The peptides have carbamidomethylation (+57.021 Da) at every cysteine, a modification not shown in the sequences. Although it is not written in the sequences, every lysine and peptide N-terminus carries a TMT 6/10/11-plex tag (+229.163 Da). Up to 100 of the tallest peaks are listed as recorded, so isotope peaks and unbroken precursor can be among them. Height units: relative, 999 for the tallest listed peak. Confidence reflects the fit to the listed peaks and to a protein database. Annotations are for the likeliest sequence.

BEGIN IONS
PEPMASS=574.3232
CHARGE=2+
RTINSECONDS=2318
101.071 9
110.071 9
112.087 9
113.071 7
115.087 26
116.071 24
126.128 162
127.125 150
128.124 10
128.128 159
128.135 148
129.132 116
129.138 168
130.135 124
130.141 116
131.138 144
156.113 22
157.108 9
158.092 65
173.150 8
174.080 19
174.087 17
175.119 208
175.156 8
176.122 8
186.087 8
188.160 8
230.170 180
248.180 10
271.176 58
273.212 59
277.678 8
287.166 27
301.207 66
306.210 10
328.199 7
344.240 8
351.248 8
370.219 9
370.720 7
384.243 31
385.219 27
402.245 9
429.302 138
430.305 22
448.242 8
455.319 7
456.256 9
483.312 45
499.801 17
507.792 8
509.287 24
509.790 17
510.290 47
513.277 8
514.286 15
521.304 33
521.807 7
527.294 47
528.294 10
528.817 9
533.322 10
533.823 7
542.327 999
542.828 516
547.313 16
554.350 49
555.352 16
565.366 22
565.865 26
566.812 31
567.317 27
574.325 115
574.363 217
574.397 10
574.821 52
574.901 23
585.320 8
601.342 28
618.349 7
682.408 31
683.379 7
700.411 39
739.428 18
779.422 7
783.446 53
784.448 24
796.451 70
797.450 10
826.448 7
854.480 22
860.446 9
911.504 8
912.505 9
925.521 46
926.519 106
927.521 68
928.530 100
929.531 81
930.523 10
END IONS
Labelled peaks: y1 +R 175.119, y4 +GGL 402.245, y6 +AQ 601.342, y7 +V 700.411, b1 +A 301.207, b2 +M[Oxidation] 448.242, b3 +V 547.313, b4 +A 618.349, b7 +QGG 860.446, y1-H2O 157.108, y1-NH3 158.092, y2-NH3 271.176, y3-NH3 328.199, y4-NH3 385.219, y5-NH3 513.277, y7-NH3 683.379, y8-CH4SO 783.446, b2-CH4SO 384.243, b3-CH4SO 483.312, b4-CH4SO 554.350, b5-CH4SO 682.408, b6-CH4SO 739.428, b7-CH4SO 796.451, a1 273.212, parent-CH4SO^2 542.327, parent^2 574.325, imm(Q) 101.071, imm(R-NH3) 112.087, cleaved tag 230.170, tag reporter 126.128, tag reporter 127.125, tag reporter 128.124, tag reporter 128.128, tag reporter 128.135, tag reporter 129.132, tag reporter 129.138, tag reporter 130.135, tag reporter 130.141, tag reporter 131.138, y1 M+1 176.122, parent-CH4SO^2 M+1 542.828, b4-CH4SO M+1 555.352, parent^2 M+1 574.821, y8-CH4SO M+1 784.448, b7-CH4SO M+1 797.450
Assignment: AM[Oxidation]VAQGGLR
Conf.: high
Other candidates: none
PTMs: oxidation on M2
Molecular formula: C45[13C]4H87N14[15N]O14S
Monoisotopic mass: 1146.6382 Da
Precursor error: -5.5 ppm
Intensity explained: 74%
Cleavages seen: 7 of 8
From protein: DNA mismatch repair protein Msh6 (Msh6, P54276)
Neutral mass: 1146.632 Da

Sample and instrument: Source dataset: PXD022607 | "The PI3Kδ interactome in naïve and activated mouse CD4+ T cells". Source organism: Mus musculus. The proteins underwent trypsin digestion. MS/MS on Q Exactive Plus, fragmentation by HCD.